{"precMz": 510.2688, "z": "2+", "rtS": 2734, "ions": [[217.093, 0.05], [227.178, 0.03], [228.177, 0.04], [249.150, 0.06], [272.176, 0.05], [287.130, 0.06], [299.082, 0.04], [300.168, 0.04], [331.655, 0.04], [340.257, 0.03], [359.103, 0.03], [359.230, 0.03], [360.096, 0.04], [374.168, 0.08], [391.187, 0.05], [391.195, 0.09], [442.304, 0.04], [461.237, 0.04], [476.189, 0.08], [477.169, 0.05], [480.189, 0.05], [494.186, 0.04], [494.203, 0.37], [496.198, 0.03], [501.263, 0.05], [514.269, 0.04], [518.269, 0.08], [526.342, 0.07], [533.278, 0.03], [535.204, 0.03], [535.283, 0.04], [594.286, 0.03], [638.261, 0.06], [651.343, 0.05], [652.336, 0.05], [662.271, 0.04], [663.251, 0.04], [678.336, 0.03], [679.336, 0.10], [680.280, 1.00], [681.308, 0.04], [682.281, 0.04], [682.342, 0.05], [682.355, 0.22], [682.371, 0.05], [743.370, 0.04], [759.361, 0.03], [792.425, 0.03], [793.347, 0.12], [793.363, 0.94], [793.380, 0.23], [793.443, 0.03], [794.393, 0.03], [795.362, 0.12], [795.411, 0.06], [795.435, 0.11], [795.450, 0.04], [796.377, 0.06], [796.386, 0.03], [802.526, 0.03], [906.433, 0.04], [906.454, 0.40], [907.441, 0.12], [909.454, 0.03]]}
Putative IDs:
  ILIWCSER (near certain, 99%)
Mods: none; Chemical formula: C46H74N12O12S; Mass error: -3.9 ppm; From protein: FAD-binding PCMH-type domain-containing protein (NEF87_004856, A0ABY6I174); Residues: 61-68; Observed mass: 1018.523 Da; Stretches of unproven order: S6-R8
Identified fragments: 680.280: y5 | 793.363: y6 | 906.454: y7 | 494.203: y4 | 391.195: y3 | 374.168: y3-NH3 | 476.189: y4-H2O | 526.342: b4 | 287.130: y2-NH3 | 477.169: y4-NH3 | 501.263: parent-H2O++ | 663.251: y5-NH3 | 662.271: y5-H2O | 227.178: b2 | 340.257: b3

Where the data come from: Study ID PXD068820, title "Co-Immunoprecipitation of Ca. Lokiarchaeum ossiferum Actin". The sample was obtained from Candidatus Lokiarchaeum ossiferum. Sample conditions: material: formaldehyde-crosslinked cell lysate; treatment: IgG beads (control); extract: immunoprecipitation, on-bead digest. Protein cleavage by trypsin. Measurements were performed with timsTOF HT as the instrument.